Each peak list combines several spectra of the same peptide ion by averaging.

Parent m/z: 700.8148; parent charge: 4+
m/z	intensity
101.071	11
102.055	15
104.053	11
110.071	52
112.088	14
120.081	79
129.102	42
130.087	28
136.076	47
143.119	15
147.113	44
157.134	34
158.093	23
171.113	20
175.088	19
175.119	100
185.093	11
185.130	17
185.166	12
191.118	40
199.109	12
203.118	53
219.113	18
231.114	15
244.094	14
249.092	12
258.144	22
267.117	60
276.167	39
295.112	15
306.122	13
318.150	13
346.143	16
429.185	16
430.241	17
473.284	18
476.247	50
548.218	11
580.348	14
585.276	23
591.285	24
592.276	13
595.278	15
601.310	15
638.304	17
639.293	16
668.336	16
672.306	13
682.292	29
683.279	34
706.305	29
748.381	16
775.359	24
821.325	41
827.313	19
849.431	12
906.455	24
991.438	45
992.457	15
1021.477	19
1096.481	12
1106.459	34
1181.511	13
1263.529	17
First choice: M[Oxidation]TN[Deamidated]VRIPAWMAQMFDGLDDDAETR
Confidence in the match: 75%
Other contenders: MTN[Deamidated]VRIPAWMAQM[Oxidation]FDGLDDDAETR - 5%; MTN[Deamidated]VRIPAWM[Oxidation]AQMFDGLDDDAETR - 5%
Organism: Escherichia coli
Annotated peaks (best match):
- Q immonium, 101.07
- E immonium, 102.06
- M immonium, 104.05
- R-NH3 immonium, 112.09
- F immonium, 120.08
- y1-NH3+, 158.09
- y1+, 175.12
- b2-CH4SO+, 185.09
- b2+, 249.09
- y2+, 276.17
- y4+, 476.25
- y5+, 591.29
- y6+, 706.31
- y7+, 821.33
- y9+, 991.44
- y9+ isotope, 992.46
- b19-H2O++, 1096.48
- y10+, 1106.46

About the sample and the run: Sample: Escherichia coli. Fragmentation: HCD.